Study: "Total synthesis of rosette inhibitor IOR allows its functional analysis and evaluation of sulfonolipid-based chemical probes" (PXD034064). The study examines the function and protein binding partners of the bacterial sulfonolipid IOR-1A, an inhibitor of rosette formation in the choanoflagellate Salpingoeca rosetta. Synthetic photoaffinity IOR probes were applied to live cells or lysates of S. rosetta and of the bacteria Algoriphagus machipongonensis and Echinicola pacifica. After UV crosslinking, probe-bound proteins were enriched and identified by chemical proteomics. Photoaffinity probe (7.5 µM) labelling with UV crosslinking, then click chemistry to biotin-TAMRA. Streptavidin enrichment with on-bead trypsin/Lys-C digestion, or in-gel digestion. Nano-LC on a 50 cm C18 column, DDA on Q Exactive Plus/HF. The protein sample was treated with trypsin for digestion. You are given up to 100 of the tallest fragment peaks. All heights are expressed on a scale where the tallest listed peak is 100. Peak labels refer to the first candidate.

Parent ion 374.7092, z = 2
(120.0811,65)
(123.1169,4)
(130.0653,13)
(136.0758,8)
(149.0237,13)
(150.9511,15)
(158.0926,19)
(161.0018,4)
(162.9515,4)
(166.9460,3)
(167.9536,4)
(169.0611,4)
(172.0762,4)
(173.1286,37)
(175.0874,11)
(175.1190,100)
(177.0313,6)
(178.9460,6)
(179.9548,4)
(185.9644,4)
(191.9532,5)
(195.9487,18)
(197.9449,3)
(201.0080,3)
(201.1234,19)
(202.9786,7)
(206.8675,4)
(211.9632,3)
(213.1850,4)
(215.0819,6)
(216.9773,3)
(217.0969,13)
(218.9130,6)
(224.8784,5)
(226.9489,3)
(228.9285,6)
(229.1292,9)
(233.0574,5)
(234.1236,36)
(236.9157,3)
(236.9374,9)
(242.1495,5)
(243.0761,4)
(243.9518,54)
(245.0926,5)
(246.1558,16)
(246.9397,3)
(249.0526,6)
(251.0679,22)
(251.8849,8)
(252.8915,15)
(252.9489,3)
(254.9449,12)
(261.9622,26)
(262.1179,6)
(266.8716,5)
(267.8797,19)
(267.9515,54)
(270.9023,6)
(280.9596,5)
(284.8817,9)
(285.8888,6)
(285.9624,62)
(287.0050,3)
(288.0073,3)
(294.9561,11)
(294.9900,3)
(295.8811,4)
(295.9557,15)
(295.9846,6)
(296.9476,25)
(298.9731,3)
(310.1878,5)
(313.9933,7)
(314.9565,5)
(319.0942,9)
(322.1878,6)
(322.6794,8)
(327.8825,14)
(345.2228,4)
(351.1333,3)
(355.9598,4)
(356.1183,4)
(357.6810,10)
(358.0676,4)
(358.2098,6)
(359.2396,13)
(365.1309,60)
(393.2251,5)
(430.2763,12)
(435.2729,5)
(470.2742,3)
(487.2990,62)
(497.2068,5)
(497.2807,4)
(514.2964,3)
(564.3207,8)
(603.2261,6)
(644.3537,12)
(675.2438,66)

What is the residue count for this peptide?
It contains 7 residues.

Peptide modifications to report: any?
The answer is no.

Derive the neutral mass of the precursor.
The value is 747.404 Da, the product of (m/z − 1.00728) and 2.

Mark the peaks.
175.1190 (y1 +R), 246.1558 (y2 +A), 359.2396 (y3 +I), 430.2763 (y4 +A), 487.2990 (y5 +G), 262.1179 (b2 +NF), 158.0926 (y1-NH3), 229.1292 (y2-NH3), 470.2742 (y5-NH3), 245.0926 (b2-NH3), 234.1236 (a2), 242.1495 (int GAI), 120.0811 (Imm-F)

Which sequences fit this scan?
NFGAIAR
Confidence: confident, 98%

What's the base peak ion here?
The ion y1 gives the peak at m/z 175.1190; it corresponds to the last residue (R), charge 1+.

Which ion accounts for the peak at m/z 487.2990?
The signal at m/z 487.2990 is annotated y5: the last 5 residues (GAIAR), charge 1+.

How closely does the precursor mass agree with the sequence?
That is an error of +1.4 ppm, since the calculated m/z is 374.7087.

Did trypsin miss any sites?
Zero.